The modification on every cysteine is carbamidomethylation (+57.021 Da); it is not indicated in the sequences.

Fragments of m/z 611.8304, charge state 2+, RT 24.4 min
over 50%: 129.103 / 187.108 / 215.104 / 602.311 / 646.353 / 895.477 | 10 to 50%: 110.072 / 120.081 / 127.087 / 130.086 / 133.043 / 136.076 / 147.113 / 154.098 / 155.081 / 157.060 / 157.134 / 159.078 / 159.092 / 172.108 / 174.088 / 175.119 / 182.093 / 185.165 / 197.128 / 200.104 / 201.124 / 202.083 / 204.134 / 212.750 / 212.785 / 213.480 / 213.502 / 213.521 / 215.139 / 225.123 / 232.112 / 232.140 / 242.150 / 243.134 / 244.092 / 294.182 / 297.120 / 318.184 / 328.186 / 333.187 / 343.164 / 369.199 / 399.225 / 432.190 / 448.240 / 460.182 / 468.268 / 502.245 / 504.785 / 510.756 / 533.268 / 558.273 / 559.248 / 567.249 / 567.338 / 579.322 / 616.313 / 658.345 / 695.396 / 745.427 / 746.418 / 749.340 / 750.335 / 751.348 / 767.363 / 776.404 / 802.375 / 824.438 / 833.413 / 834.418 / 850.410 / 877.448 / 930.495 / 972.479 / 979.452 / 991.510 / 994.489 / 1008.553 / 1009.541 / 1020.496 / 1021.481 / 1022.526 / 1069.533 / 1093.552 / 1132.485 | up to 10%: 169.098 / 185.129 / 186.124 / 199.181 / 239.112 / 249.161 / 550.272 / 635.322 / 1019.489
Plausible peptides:
* DVLAEQVVHGR 0.99
Modifications: none
Backbone bonds with an ion: 9 of 10
Neutral mass: 1221.646 Da
Order not shown by the fragments: D1-V2
Fragment annotation:
175.119	y1
232.140	y2
369.199	y3
468.268	y4
567.338	y5
695.396	y6
824.438	y7
895.477	y8
448.240	y8++
1008.553	y9
504.785	y9++
215.104	b2
328.186	b3
399.225	b4
991.510	b9
187.108	a2
110.072	imm(H)

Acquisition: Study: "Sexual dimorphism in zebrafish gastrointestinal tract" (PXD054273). Sample source (organism): Danio rerio. The sample: material: gastrointestinal tract. Proteins were subjected to digestion with trypsin. Fragment spectra were generated by HCD and measured on Q Exactive HF.